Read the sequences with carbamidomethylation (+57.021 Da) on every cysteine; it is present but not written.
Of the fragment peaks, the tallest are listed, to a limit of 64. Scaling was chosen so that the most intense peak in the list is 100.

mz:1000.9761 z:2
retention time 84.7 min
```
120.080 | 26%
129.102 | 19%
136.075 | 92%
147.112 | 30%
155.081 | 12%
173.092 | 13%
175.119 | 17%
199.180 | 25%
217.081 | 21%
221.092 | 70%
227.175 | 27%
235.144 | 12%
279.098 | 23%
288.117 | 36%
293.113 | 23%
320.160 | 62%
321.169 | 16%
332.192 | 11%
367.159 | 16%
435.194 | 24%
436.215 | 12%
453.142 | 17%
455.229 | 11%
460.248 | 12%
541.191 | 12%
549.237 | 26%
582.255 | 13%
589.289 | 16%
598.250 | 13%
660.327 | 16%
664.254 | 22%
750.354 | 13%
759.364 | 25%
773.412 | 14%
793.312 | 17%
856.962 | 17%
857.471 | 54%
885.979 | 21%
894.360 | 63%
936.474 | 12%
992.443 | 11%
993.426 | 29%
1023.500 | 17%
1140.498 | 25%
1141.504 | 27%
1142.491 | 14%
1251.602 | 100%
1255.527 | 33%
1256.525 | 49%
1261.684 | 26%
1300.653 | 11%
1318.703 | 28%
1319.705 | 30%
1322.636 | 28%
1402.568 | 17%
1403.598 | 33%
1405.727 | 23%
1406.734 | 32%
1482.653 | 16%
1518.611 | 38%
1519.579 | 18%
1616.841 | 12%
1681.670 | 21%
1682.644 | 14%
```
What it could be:
- LLYECAPMSYLAEQAGGK | secure, 99%
Share of listed intensity explained: 28% | Precursor neutral mass: 1999.938 Da | Stretches of unproven order: Y3-E4, P7-M8, A15-G17
Matched peaks:
```
120.080 | 26% = unassigned
129.102 | 19% = y1-H2O+
136.075 | 92% = immonium Y
147.112 | 30% = y1+
155.081 | 12% = unassigned
173.092 | 13% = unassigned
175.119 | 17% = unassigned
199.180 | 25% = a2+
217.081 | 21% = unassigned
221.092 | 70% = unassigned
227.175 | 27% = b2+
235.144 | 12% = unassigned
279.098 | 23% = unassigned
288.117 | 36% = unassigned
293.113 | 23% = unassigned
320.160 | 62% = unassigned
321.169 | 16% = unassigned
332.192 | 11% = y4+
367.159 | 16% = unassigned
435.194 | 24% = unassigned
436.215 | 12% = unassigned
453.142 | 17% = int. YEC
455.229 | 11% = unassigned
460.248 | 12% = y5+
541.191 | 12% = unassigned
549.237 | 26% = unassigned
582.255 | 13% = unassigned
589.289 | 16% = y6+
598.250 | 13% = unassigned
660.327 | 16% = y7+
664.254 | 22% = unassigned
750.354 | 13% = b6+
759.364 | 25% = unassigned
773.412 | 14% = y8+
793.312 | 17% = unassigned
856.962 | 17% = unassigned
857.471 | 54% = unassigned
885.979 | 21% = unassigned
894.360 | 63% = unassigned
936.474 | 12% = y9+
992.443 | 11% = unassigned
993.426 | 29% = unassigned
1023.500 | 17% = y10+
1140.498 | 25% = unassigned
1141.504 | 27% = unassigned
1142.491 | 14% = unassigned
1251.602 | 100% = y12+
1255.527 | 33% = unassigned
1256.525 | 49% = unassigned
1261.684 | 26% = unassigned
1300.653 | 11% = unassigned
1318.703 | 28% = unassigned
1319.705 | 30% = unassigned
1322.636 | 28% = y13+
1402.568 | 17% = unassigned
1403.598 | 33% = unassigned
1405.727 | 23% = unassigned
1406.734 | 32% = unassigned
1482.653 | 16% = y14+
1518.611 | 38% = unassigned
1519.579 | 18% = unassigned
1616.841 | 12% = unassigned
1681.670 | 21% = unassigned
1682.644 | 14% = unassigned
```
Apparently also in the isolation window: YGVYDFDFVTEDNCQK (2+), giving b2+ 221.092, b3+ 320.160, b5+ 598.250, y6+ 793.312, y7+ 894.360, y8+ 993.426, y9+ 1140.498, y10+ 1255.527

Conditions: The specimen is from Marchantia polymorpha. The sample: run type: fraction series; material: thallus with rhizoids; pooled conditions: Tak-1, Tak-2, Mpfer-1, Mpmri-1; extract: strong cation exchange fractionation; fraction: SCX fraction 5. Protease used: trypsin. Which instrument and fragmentation? Q Exactive Plus and HCD.